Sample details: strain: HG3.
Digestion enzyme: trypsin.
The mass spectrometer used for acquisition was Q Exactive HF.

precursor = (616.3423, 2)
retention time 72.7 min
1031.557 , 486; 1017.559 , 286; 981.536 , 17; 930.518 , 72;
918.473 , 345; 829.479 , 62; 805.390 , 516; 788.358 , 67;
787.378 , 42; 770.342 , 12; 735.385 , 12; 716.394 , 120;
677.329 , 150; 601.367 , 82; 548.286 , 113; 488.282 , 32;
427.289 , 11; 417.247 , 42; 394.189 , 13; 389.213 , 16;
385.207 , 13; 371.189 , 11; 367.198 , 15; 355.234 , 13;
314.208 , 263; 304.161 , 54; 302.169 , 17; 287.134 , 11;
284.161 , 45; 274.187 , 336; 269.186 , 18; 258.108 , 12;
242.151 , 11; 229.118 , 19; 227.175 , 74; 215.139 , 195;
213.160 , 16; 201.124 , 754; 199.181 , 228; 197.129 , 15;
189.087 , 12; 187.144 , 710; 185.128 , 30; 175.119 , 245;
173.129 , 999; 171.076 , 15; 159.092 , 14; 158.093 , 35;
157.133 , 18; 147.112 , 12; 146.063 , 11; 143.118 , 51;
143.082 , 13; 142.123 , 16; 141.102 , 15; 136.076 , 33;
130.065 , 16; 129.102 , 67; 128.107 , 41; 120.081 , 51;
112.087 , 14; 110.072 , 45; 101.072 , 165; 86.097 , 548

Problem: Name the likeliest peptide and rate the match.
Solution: TVLIQEMIQ(deam)R
Est. probability: 99%

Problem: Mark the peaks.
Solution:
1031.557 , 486 y8; 1017.559 , 286 unknown; 981.536 , 17 unknown; 930.518 , 72 unknown;
918.473 , 345 y7; 829.479 , 62 unknown; 805.390 , 516 y6; 788.358 , 67 y6-NH3;
787.378 , 42 y6-H2O; 770.342 , 12 unknown; 735.385 , 12 unknown; 716.394 , 120 unknown;
677.329 , 150 y5; 601.367 , 82 unknown; 548.286 , 113 y4; 488.282 , 32 unknown;
427.289 , 11 b4; 417.247 , 42 y3; 394.189 , 13 y6-H2O(2+); 389.213 , 16 unknown;
385.207 , 13 unknown; 371.189 , 11 unknown; 367.198 , 15 unknown; 355.234 , 13 int LIQ;
314.208 , 263 b3; 304.161 , 54 y2; 302.169 , 17 unknown; 287.134 , 11 y2-NH3;
284.161 , 45 unknown; 274.187 , 336 unknown; 269.186 , 18 unknown; 258.108 , 12 int QE;
242.151 , 11 int IQ; 229.118 , 19 unknown; 227.175 , 74 int LI; 215.139 , 195 unknown;
213.160 , 16 int VL; 201.124 , 754 b2; 199.181 , 228 int LI-CO; 197.129 , 15 unknown;
189.087 , 12 unknown; 187.144 , 710 unknown; 185.128 , 30 unknown; 175.119 , 245 y1;
173.129 , 999 a2; 171.076 , 15 unknown; 159.092 , 14 unknown; 158.093 , 35 y1-NH3;
157.133 , 18 unknown; 147.112 , 12 unknown; 146.063 , 11 unknown; 143.118 , 51 unknown;
143.082 , 13 unknown; 142.123 , 16 unknown; 141.102 , 15 unknown; 136.076 , 33 unknown;
130.065 , 16 unknown; 129.102 , 67 unknown; 128.107 , 41 unknown; 120.081 , 51 unknown;
112.087 , 14 immonium R-NH3; 110.072 , 45 unknown; 101.072 , 165 immonium Q; 86.097 , 548 immonium L/I

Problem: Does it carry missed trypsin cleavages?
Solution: It has none.

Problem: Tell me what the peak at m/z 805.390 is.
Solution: You are looking at y6 at m/z 805.390, which corresponds to the last 6 residues (QEMIQR), charge 1+.

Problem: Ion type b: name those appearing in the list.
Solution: b2, b3 and b4.